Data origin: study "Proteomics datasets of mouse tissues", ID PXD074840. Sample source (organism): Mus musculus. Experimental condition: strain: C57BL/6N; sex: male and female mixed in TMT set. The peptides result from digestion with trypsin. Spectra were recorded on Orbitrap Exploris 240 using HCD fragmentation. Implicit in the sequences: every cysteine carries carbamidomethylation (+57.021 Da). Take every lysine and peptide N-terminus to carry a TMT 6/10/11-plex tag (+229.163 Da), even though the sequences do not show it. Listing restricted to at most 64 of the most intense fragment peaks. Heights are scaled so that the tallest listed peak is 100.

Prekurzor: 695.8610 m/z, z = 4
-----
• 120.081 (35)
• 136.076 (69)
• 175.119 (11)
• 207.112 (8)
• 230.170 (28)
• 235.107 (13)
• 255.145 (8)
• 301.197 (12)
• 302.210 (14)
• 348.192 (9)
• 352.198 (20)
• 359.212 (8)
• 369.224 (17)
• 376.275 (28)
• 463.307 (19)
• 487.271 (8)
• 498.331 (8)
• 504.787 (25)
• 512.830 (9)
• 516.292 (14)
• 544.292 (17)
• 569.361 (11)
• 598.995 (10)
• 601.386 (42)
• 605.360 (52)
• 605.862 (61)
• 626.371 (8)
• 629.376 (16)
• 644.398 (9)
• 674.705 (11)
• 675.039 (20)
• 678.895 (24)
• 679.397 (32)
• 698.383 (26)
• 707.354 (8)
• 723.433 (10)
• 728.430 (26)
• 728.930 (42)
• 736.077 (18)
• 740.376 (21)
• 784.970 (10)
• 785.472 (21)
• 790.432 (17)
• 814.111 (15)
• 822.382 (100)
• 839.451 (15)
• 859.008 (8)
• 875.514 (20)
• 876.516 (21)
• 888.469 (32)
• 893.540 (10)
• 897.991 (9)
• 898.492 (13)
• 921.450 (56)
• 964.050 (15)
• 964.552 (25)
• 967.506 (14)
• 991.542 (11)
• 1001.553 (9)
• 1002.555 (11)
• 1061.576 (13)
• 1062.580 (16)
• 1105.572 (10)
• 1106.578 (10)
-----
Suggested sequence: EFSFVQLSDAYSTGSSLMPQK [very likely, 90%]
Mods: only the fixed ones
Chemical formula: C119[13C]8H196N26[15N]2O39S
Mass error: +0.2 ppm
Bond coverage: 6 of 20
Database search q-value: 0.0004
From protein: Argininosuccinate lyase (Asl, Q91YI0)
Protein positions: 267-287
Protein's organism: Mus musculus
Order taken from the database: F2-F4, L7-M18, P19-Q20
Interpreted peaks:
376.275 → y_1
601.386 → y_3
301.197 → y_3++
359.212 → b_1
740.376 → b_4
839.451 → b_5
967.506 → b_6
1002.555 → y_7-NH3
1062.580 → b_7-H2O
120.081 → F immonium
136.076 → Y immonium
230.170 → whole tag
Likely co-fragmented peptide: SLRPGVAIADFVIFPPR (3+), giving y_1 175.119, y_3 369.224, y_4 516.292, y_5 629.376, y_7 875.514, y_9 1061.576